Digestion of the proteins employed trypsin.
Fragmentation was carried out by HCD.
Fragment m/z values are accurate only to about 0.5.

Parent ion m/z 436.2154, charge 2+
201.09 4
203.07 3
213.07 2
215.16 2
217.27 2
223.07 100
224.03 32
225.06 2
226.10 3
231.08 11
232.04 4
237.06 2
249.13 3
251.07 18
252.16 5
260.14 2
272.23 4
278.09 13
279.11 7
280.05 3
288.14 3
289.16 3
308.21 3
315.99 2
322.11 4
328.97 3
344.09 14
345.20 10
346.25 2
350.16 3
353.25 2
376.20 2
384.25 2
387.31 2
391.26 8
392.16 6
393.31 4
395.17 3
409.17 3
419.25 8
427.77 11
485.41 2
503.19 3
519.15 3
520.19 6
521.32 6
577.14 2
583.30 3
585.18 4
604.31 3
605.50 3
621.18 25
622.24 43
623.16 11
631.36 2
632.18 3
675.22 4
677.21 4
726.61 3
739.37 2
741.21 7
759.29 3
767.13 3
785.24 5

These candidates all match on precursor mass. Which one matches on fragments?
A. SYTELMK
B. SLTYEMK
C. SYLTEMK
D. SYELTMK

The answer is A. The number of matched b and y ions is 5 for A, 2 for B, 3 for C and 3 for D.

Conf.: 95%
Annotated peaks:
223.07  a2
251.07  b2
260.14  y2-18
278.09  y2
391.26  y3
503.19  y4-17
520.19  y4
621.18  y5